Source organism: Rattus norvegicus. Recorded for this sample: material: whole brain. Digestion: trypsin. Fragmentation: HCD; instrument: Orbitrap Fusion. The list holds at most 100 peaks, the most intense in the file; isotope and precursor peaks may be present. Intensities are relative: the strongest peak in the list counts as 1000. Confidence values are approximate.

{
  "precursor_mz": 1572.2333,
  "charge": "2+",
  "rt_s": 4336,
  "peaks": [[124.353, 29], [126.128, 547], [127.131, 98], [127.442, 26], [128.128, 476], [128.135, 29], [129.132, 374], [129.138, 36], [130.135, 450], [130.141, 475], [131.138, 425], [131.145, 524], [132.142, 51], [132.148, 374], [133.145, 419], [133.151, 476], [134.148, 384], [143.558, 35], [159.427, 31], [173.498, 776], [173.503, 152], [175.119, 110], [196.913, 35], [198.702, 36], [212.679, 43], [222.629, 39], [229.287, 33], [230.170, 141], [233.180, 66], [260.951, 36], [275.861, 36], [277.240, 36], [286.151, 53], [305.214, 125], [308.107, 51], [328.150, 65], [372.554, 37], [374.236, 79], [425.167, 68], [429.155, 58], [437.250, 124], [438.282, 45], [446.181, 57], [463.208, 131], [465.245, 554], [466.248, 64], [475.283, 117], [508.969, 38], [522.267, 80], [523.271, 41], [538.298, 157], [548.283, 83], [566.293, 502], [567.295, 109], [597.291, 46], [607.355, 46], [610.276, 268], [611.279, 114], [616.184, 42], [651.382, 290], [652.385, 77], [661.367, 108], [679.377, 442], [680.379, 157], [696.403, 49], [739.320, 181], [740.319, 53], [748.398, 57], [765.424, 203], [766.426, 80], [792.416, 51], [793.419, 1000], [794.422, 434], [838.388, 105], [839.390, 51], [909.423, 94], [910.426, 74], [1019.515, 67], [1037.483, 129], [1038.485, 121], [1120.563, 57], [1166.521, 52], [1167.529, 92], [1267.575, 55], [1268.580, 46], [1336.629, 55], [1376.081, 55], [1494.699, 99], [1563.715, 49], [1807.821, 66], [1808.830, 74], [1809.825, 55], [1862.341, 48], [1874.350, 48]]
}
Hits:
1. (+304.21)-C(+57.02)TLNPETSEPTDNLTEQAVEFC(+57.02)QR (99%)
Modifications: a TMTpro tag on the N-terminus, carbamidomethylation on C1 and carbamidomethylation on C22 | Error: +0.4 ppm | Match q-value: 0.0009 | Organism: Rattus norvegicus | Measured neutral mass: 3142.452 Da
Peaks accounted for: 175.119 -> y1+, 463.208 -> y3+, 610.276 -> y4+, 739.320 -> y5+, 838.388 -> y6+, 909.423 -> y7+, 1037.483 -> y8+, 1166.521 -> y9+, 1267.575 -> y10+, 1494.699 -> y12+, 1807.821 -> y15+, 465.245 -> b1+, 566.293 -> b2+, 679.377 -> b3+, 793.419 -> b4+, 1019.515 -> b6+, 1120.563 -> b7+, 1336.629 -> b9+, 286.151 -> y2-NH3+, 446.181 -> y3-NH3+, 548.283 -> b2-H2O+, 661.367 -> b3-H2O+, 437.250 -> a1+, 538.298 -> a2+, 651.382 -> a3+, 765.424 -> a4+, 1563.715 -> precursor-NH3++, 308.107 -> internal-FC(+57.02), 328.150 -> internal-PET, 305.214 -> intact tag, 126.128 -> reporter ion, 127.131 -> reporter ion, 128.128 -> reporter ion, 128.135 -> reporter ion, 129.132 -> reporter ion, 129.138 -> reporter ion, 130.135 -> reporter ion, 130.141 -> reporter ion, 131.138 -> reporter ion, 131.145 -> reporter ion, 132.142 -> reporter ion, 132.148 -> reporter ion, 133.145 -> reporter ion, 133.151 -> reporter ion, 134.148 -> reporter ion, 466.248 -> b1+ isotope, 567.295 -> b2+ isotope, 611.279 -> y4+ isotope, 652.385 -> a3+ isotope, 680.379 -> b3+ isotope, 740.319 -> y5+ isotope, 766.426 -> a4+ isotope, 794.422 -> b4+ isotope, 839.390 -> y6+ isotope, 910.426 -> y7+ isotope, 1038.485 -> y8+ isotope, 1268.580 -> y10+ isotope, 1808.830 -> y15+ isotope, 1809.825 -> y15+ 2nd isotope